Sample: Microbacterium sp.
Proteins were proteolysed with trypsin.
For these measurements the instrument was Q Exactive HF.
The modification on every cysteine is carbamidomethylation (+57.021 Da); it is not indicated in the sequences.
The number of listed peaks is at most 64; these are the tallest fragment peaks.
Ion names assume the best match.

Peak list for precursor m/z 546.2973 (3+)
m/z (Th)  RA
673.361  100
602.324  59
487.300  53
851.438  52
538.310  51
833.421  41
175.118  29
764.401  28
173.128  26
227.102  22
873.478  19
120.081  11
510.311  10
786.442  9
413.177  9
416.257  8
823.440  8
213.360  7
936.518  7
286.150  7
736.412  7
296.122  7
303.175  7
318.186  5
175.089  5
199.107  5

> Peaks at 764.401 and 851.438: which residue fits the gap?
Between the peaks lies a gap of 87.037, matching serine (S), for which the residue mass is 87.032.

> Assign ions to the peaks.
[(175.118, "y1"), (303.175, "y2"), (416.257, "y3"), (487.300, "y4"), (602.324, "y5"), (673.361, "y6"), (786.442, "y7"), (873.478, "y8"), (538.310, "b6"), (318.186, "b7^2+"), (764.401, "b8"), (851.438, "b9"), (286.150, "y2-NH3"), (833.421, "b9-H2O"), (510.311, "a6"), (736.412, "a8"), (823.440, "a9"), (199.107, "int. PE-CO"), (227.102, "int. PE")]

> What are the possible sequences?
#1 AGGRPVPESIADAIQR (0.99)

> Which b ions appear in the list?
b6, b7, b8 and b9.

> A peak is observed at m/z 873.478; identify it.
Assignment for m/z 873.478: y8, i.e. the last 8 residues (SIADAIQR), charge 1+.

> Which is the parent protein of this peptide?
Isocitrate lyase/phosphoenolpyruvate mutase family protein (F6W70_06675, A0AAD3X4D9, Microbacterium maritypicum), residues 149 to 164 (other genes whose proteins hold it: 3).